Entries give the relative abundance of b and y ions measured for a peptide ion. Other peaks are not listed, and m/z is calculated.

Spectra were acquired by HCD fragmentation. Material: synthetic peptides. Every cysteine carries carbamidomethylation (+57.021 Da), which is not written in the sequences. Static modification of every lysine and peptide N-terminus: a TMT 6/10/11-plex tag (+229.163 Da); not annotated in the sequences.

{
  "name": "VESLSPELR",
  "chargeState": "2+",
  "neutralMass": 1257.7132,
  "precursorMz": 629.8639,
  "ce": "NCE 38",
  "mz": [175.119,288.203,329.239,458.281,514.298,545.313,601.330,658.397,714.414,745.429,801.446,842.482,930.489,971.525,1084.609],
  "height": [509,999,240,230,100,220,70,280,50,470,160,20,210,340,60],
  "annotation": ["y1","y2","b1","b2","y4","b3","y5","b4","y6","b5","y7","b6","y8","b7","b8"]
}

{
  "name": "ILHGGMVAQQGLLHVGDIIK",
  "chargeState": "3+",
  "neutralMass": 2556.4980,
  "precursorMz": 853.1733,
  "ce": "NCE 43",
  "mz": [297.202,325.713,343.254,354.224,376.276,419.744,456.338,469.278,489.360,504.797,505.813,568.826,593.397,602.444,632.855,650.419,661.366,707.440,717.471,717.908,774.492,838.481,873.561,937.549,1008.586,1010.620,1123.704,1136.645,1264.703,1321.725,1434.809],
  "height": [80,150,619,929,999,619,390,480,350,290,80,320,270,440,160,90,400,250,110,40,589,340,350,320,210,150,50,140,60,60,40],
  "annotation": ["b3 2+","b4 2+","b1","b5 2+","y1","b6 2+","b2","b7 2+","y2","b8 2+","y7 2+","b9 2+","b3","y3","b10 2+","b4","b11 2+","b5","y4","b12 2+","y5","b6","y6","b7","b8","y7","y8","b9","b10","b11","b12"]
}

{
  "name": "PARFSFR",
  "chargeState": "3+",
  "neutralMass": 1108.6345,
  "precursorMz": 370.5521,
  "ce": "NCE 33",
  "mz": [175.119,277.684,278.648,322.187,356.698,392.217,394.734,398.260,409.219,556.288,788.462],
  "height": [999,529,40,300,70,160,619,629,999,969,20],
  "annotation": ["y1","b3 2+","y4 2+","y2","y5 2+","y6 2+","b5 2+","b2","y3","y4","b5"]
}

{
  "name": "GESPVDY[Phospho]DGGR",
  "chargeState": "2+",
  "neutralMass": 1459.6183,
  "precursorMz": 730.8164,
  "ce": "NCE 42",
  "mz": [175.119,232.140,287.192,289.162,404.189,416.234,503.266,600.319,647.219,699.387,762.245,814.414,861.314,958.367,1045.399,1172.471,1286.514],
  "height": [260,80,120,999,40,310,320,20,270,90,50,270,20,70,50,40,40],
  "annotation": ["y1","y2","b1","y3","y4","b2","b3","b4","y5","b5","y6","b6","y7","y8","y9","b8","b10"]
}

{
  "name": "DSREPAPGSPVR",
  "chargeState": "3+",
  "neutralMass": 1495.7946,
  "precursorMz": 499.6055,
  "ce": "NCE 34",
  "mz": [175.119,294.669,306.677,345.197,359.190,371.240,390.722,407.716,432.229,443.235,458.272,491.761,515.294,520.272,563.788,576.810,612.346,661.849,683.383,780.436,885.463,909.479],
  "height": [460,200,240,739,430,30,20,20,20,210,30,10,90,80,539,999,549,470,40,320,20,50],
  "annotation": ["y1","b3 2+","y6 2+","b1","b4 2+","y3","y8 2+","b5 2+","b2","b6 2+","y4","b7 2+","y5","b8 2+","b9 2+","y11 2+","y6","b11 2+","y7","y8","b6","y9"]
}

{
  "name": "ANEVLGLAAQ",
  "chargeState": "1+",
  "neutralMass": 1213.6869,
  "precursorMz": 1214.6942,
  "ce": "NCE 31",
  "mz": [147.076,218.114,301.207,415.250,544.293,572.340,643.361,756.445,813.467,926.551,997.588,1068.625],
  "height": [20,20,90,100,749,20,909,779,999,879,799,360],
  "annotation": ["y1","y2","b1","b2","b3","y6","b4","b5","b6","b7","b8","b9"]
}

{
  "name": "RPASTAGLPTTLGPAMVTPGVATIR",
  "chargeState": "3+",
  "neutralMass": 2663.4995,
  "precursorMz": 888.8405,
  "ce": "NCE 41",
  "mz": [175.119,288.203,321.200,357.219,371.724,386.271,389.251,407.243,407.743,435.753,460.288,492.295,540.822,554.361,559.356,591.346,616.378,641.869,698.411,713.430,726.922,742.441,775.449,810.967,813.478,814.478,870.500,913.547,983.584,1044.587,1115.624,1138.635,1181.684,1212.677,1269.698,1282.732,1382.782,1452.837,1483.830],
  "height": [500,100,20,40,40,300,70,80,20,709,130,819,280,30,50,290,170,240,110,999,220,60,40,70,90,609,729,559,789,340,210,30,60,509,619,70,110,120,40],
  "annotation": ["y1","y2","b4 2+","y7 2+","b5 2+","b1","y3","b6 2+","y8 2+","b7 2+","y4","b8 2+","b9 2+","b3","y5","b10 2+","y6","b11 2+","b12 2+","y7","b13 2+","b5","b14 2+","b15 2+","b6","y8","b7","y9","b8","y10","y11","b22 2+","b10","y12","y13","b11","y14","b13","y15"]
}